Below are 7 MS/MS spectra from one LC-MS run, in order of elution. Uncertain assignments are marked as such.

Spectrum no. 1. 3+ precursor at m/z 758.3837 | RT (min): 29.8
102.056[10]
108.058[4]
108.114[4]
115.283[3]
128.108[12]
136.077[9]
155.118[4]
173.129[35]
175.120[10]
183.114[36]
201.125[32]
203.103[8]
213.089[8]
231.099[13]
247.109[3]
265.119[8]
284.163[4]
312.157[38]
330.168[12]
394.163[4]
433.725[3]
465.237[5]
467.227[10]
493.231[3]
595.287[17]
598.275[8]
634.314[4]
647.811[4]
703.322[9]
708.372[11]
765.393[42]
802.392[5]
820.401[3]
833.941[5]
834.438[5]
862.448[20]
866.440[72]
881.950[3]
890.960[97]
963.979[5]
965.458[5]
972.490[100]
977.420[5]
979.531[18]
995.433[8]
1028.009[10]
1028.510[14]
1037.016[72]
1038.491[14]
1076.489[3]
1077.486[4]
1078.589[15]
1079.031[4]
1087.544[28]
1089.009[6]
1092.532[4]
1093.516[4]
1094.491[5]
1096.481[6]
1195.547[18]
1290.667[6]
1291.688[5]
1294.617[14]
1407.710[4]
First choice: VTEYGGGRYPDVITGLQYER [0.99]
Modified residues: none
Molecular formula: C101H153N27O33
Matched intensity: 88%
What each peak is:
102.056[10] = imm. E
108.058[4] = ?
108.114[4] = ?
115.283[3] = ?
128.108[12] = ?
136.077[9] = imm. Y
155.118[4] = ?
173.129[35] = a2+
175.120[10] = y1+
183.114[36] = b2-H2O+
201.125[32] = b2+
203.103[8] = int(TE-CO)
213.089[8] = int(PD)
231.099[13] = int(TE)
247.109[3] = ?
265.119[8] = ?
284.163[4] = ?
312.157[38] = b3-H2O+
330.168[12] = b3+
394.163[4] = int(TEY)
433.725[3] = y7++
465.237[5] = a4+
467.227[10] = y3+
493.231[3] = b4+
595.287[17] = y4+
598.275[8] = b11++
634.314[4] = ?
647.811[4] = b12++
703.322[9] = ?
708.372[11] = y5+
765.393[42] = y6+
802.392[5] = b8-H2O+
820.401[3] = b8+
833.941[5] = y14++
834.438[5] = y14++ M+1
862.448[20] = y15++
866.440[72] = y7+
881.950[3] = y16-H2O++
890.960[97] = y16++
963.979[5] = y17-NH3++
965.458[5] = b9-H2O+
972.490[100] = y17++
977.420[5] = ?
979.531[18] = y8+
995.433[8] = ?
1028.009[10] = y18-H2O++
1028.510[14] = y18-NH3++
1037.016[72] = y18++
1038.491[14] = ?
1076.489[3] = ?
1077.486[4] = ?
1078.589[15] = y9+
1079.031[4] = y19-NH3++
1087.544[28] = y19++
1089.009[6] = ?
1092.532[4] = ?
1093.516[4] = ?
1094.491[5] = ?
1096.481[6] = ?
1195.547[18] = b11+
1290.667[6] = y11+
1291.688[5] = ?
1294.617[14] = b12+
1407.710[4] = b13+

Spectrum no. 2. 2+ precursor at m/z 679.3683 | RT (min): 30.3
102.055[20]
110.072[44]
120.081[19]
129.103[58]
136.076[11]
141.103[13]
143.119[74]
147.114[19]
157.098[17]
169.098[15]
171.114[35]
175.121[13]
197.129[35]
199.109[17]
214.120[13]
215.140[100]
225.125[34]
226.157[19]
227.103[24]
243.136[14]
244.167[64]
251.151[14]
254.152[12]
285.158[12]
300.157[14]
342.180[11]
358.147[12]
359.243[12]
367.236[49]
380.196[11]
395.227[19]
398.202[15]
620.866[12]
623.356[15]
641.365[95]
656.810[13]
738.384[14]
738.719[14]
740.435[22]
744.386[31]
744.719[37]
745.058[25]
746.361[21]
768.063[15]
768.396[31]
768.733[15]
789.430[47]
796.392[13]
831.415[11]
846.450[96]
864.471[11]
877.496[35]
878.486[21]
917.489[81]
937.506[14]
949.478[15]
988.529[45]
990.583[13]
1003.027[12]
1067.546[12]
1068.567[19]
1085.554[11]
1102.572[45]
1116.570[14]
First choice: GVVNAAGPFADAIR [0.99]
Modified residues: none
Molecular formula: C60H96N18O18
Matched intensity: 27%
What each peak is:
102.055[20] = ?
110.072[44] = ?
120.081[19] = imm. F
129.103[58] = a2+
136.076[11] = ?
141.103[13] = ?
143.119[74] = ?
147.114[19] = ?
157.098[17] = b2+
169.098[15] = ?
171.114[35] = ?
175.121[13] = y1+
197.129[35] = ?
199.109[17] = ?
214.120[13] = ?
215.140[100] = ?
225.125[34] = ?
226.157[19] = ?
227.103[24] = ?
243.136[14] = ?
244.167[64] = ?
251.151[14] = ?
254.152[12] = ?
285.158[12] = int(VNA)
300.157[14] = ?
342.180[11] = ?
358.147[12] = ?
359.243[12] = y3+
367.236[49] = ?
380.196[11] = ?
395.227[19] = ?
398.202[15] = ?
620.866[12] = ?
623.356[15] = ?
641.365[95] = ?
656.810[13] = ?
738.384[14] = ?
738.719[14] = ?
740.435[22] = ?
744.386[31] = ?
744.719[37] = ?
745.058[25] = ?
746.361[21] = ?
768.063[15] = ?
768.396[31] = ?
768.733[15] = ?
789.430[47] = y7+
796.392[13] = ?
831.415[11] = ?
846.450[96] = y8+
864.471[11] = ?
877.496[35] = ?
878.486[21] = ?
917.489[81] = y9+
937.506[14] = ?
949.478[15] = ?
988.529[45] = y10+
990.583[13] = ?
1003.027[12] = ?
1067.546[12] = ?
1068.567[19] = ?
1085.554[11] = y11-NH3+
1102.572[45] = y11+
1116.570[14] = ?
Likely also present: ELGIAPEMFEKNDIHIHVPAGATPK (4+), giving 147.11 (y1+); 243.14 (b2+); 244.17 (y2+); 300.16 (b3+); 641.37 (y7+); 740.44 (y8+); 877.50 (y9+); 990.58 (y10+)

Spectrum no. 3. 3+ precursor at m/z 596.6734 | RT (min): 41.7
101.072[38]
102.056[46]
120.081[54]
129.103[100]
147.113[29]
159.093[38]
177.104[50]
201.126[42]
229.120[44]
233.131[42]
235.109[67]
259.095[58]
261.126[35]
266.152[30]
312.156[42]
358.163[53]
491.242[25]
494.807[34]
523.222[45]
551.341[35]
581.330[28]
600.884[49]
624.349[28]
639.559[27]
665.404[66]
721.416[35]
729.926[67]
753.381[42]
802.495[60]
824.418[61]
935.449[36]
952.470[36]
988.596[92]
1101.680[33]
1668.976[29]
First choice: ETVEEVISVFRPLAAK [0.90]
Modified residues: none
Molecular formula: C81H134N20O25
Matched intensity: 59%
What each peak is:
101.072[38] = ?
102.056[46] = a1+
120.081[54] = imm. F
129.103[100] = y1-H2O+
147.113[29] = y1+
159.093[38] = ?
177.104[50] = ?
201.126[42] = y2-NH3+
229.120[44] = int(VE)
233.131[42] = ?
235.109[67] = ?
259.095[58] = int(EE)
261.126[35] = ?
266.152[30] = ?
312.156[42] = b3-H2O+
358.163[53] = int(VEE)
491.242[25] = ?
494.807[34] = y9++
523.222[45] = ?
551.341[35] = y10++
581.330[28] = ?
600.884[49] = y11++
624.349[28] = ?
639.559[27] = ?
665.404[66] = y12++
721.416[35] = y13-NH3++
729.926[67] = y13++
753.381[42] = ?
802.495[60] = y7+
824.418[61] = ?
935.449[36] = ?
952.470[36] = ?
988.596[92] = y9+
1101.680[33] = y10+
1668.976[29] = ?

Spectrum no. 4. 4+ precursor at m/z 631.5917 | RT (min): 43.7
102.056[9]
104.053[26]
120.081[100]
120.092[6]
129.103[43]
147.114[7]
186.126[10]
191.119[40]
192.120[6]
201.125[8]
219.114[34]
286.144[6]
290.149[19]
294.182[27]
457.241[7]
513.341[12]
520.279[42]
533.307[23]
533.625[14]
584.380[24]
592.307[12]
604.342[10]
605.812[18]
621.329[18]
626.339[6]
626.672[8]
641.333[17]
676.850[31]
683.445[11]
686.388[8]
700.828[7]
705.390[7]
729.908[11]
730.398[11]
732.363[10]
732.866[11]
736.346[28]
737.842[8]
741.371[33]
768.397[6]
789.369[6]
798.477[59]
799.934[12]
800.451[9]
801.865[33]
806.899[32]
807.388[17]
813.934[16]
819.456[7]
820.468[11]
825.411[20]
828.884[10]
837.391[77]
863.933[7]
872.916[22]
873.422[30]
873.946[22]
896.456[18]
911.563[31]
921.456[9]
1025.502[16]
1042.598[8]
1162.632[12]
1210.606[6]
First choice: KITGLAVDLMEAAGKEAGFTPEFK [0.99]
Modified residues: none
Molecular formula: C114H183N27O35S
Matched intensity: 54%
What each peak is:
102.056[9] = imm. E
104.053[26] = imm. M
120.081[100] = imm. F
120.092[6] = ?
129.103[43] = y1-H2O+
147.114[7] = y1+
186.126[10] = int(GK)
191.119[40] = ?
192.120[6] = b4-NH3++
201.125[8] = ?
219.114[34] = ?
286.144[6] = int(AVD)
290.149[19] = ?
294.182[27] = y2+
457.241[7] = ?
513.341[12] = b5+
520.279[42] = y4+
533.307[23] = ?
533.625[14] = ?
584.380[24] = b6+
592.307[12] = ?
604.342[10] = ?
605.812[18] = y11++
621.329[18] = y5+
626.339[6] = ?
626.672[8] = ?
641.333[17] = y12++
676.850[31] = y13++
683.445[11] = b7+
686.388[8] = ?
700.828[7] = ?
705.390[7] = ?
729.908[11] = ?
730.398[11] = ?
732.363[10] = y14-H2O++
732.866[11] = y14-NH3++
736.346[28] = ?
737.842[8] = ?
741.371[33] = y14++
768.397[6] = y6+
789.369[6] = ?
798.477[59] = b8+
799.934[12] = ?
800.451[9] = ?
801.865[33] = ?
806.899[32] = y15++
807.388[17] = ?
813.934[16] = ?
819.456[7] = ?
820.468[11] = ?
825.411[20] = y7+
828.884[10] = ?
837.391[77] = ?
863.933[7] = ?
872.916[22] = ?
873.422[30] = ?
873.946[22] = ?
896.456[18] = y8+
911.563[31] = b9+
921.456[9] = ?
1025.502[16] = y9+
1042.598[8] = b10+
1162.632[12] = ?
1210.606[6] = y11+

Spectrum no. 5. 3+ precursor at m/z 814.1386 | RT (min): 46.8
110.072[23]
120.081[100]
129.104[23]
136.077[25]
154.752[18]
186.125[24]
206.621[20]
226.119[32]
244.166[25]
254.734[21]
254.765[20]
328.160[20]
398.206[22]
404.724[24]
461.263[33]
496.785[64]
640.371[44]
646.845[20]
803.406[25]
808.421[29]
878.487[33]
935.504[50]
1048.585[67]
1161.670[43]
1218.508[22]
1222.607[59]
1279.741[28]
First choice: SLAAHLDAVGLLPQAEAAELLLPK [0.60]
What each peak is:
110.072[23] = imm. H
120.081[100] = ?
129.104[23] = y1-H2O+
136.077[25] = ?
154.752[18] = ?
186.125[24] = ?
206.621[20] = ?
226.119[32] = ?
244.166[25] = y2+
254.734[21] = ?
254.765[20] = ?
328.160[20] = ?
398.206[22] = ?
404.724[24] = ?
461.263[33] = ?
496.785[64] = ?
640.371[44] = y12++
646.845[20] = ?
803.406[25] = ?
808.421[29] = ?
878.487[33] = b9+
935.504[50] = b10+
1048.585[67] = b11+
1161.670[43] = b12+
1218.508[22] = ?
1222.607[59] = ?
1279.741[28] = y12+

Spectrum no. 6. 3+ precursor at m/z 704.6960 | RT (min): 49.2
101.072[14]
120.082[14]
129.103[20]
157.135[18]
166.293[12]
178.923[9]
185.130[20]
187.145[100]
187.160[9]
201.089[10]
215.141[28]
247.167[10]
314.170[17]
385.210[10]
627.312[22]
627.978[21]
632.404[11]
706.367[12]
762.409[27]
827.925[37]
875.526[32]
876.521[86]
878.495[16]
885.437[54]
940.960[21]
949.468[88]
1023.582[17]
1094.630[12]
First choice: TLQDMINRFDEAFDRIK [0.90]
Modified residues: none
Molecular formula: C92H146N26O29S
Matched intensity: 56%
What each peak is:
101.072[14] = imm. Q
120.082[14] = imm. F
129.103[20] = y1-H2O+
157.135[18] = ?
166.293[12] = ?
178.923[9] = ?
185.130[20] = ?
187.145[100] = a2+
187.160[9] = ?
201.089[10] = int(EA)
215.141[28] = b2+
247.167[10] = ?
314.170[17] = ?
385.210[10] = ?
627.312[22] = ?
627.978[21] = ?
632.404[11] = ?
706.367[12] = ?
762.409[27] = y12++
827.925[37] = y13++
875.526[32] = ?
876.521[86] = ?
878.495[16] = ?
885.437[54] = y14++
940.960[21] = y15-NH3++
949.468[88] = y15++
1023.582[17] = ?
1094.630[12] = ?

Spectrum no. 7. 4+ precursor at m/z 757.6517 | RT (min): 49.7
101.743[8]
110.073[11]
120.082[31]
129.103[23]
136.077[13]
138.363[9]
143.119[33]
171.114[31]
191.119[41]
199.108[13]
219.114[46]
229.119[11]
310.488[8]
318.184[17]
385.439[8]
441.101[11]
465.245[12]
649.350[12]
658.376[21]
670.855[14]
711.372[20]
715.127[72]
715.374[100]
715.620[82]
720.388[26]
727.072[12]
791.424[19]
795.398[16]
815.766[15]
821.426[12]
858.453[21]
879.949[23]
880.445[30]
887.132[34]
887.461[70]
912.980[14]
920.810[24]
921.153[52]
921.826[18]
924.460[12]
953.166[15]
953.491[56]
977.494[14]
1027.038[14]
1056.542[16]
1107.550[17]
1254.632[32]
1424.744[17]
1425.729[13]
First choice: GLPTSETYAALDRLAEAIVAGHAAQGFAAR [0.90]
Modified residues: none
Molecular formula: C133H211N39O42
Matched intensity: 55%
What each peak is:
101.743[8] = ?
110.073[11] = imm. H
120.082[31] = imm. F
129.103[23] = ?
136.077[13] = imm. Y
138.363[9] = ?
143.119[33] = a2+
171.114[31] = b2+
191.119[41] = ?
199.108[13] = ?
219.114[46] = ?
229.119[11] = ?
310.488[8] = ?
318.184[17] = ?
385.439[8] = ?
441.101[11] = ?
465.245[12] = ?
649.350[12] = y6+
658.376[21] = ?
670.855[14] = ?
711.372[20] = ?
715.127[72] = y28++++
715.374[100] = y28++++ M+1
715.620[82] = y28++++ M+2
720.388[26] = y7+
727.072[12] = y22+++
791.424[19] = y8+
795.398[16] = ?
815.766[15] = ?
821.426[12] = ?
858.453[21] = ?
879.949[23] = ?
880.445[30] = b17++
887.132[34] = y26+++
887.461[70] = y26+++ M+1
912.980[14] = ?
920.810[24] = y27+++
921.153[52] = y27+++ M+1
921.826[18] = ?
924.460[12] = ?
953.166[15] = y28+++
953.491[56] = ?
977.494[14] = ?
1027.038[14] = ?
1056.542[16] = y11+
1107.550[17] = ?
1254.632[32] = ?
1424.744[17] = ?
1425.729[13] = ?
Likely also present: AFVETGQLGIFTNAYFLGGHK (3+), giving 219.11 (b2+); 318.18 (b3+); 658.38 (y6+); 1254.63 (y11+); 1424.74 (y13+)

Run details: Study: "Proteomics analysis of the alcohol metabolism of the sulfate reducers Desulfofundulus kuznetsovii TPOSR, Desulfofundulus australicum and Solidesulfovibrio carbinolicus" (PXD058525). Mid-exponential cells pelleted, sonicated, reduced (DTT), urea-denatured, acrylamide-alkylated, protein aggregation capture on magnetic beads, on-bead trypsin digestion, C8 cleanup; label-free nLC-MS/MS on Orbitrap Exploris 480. Sample details: material: cells; genotype: wild type; treatment: electron donor: methanol; dose: 20 mM; medium: sulfate basal medium with cobalt and vitamin B12; time: mid-exponential phase. Cleaved with trypsin. MS/MS on Orbitrap Exploris 480, fragmentation by HCD.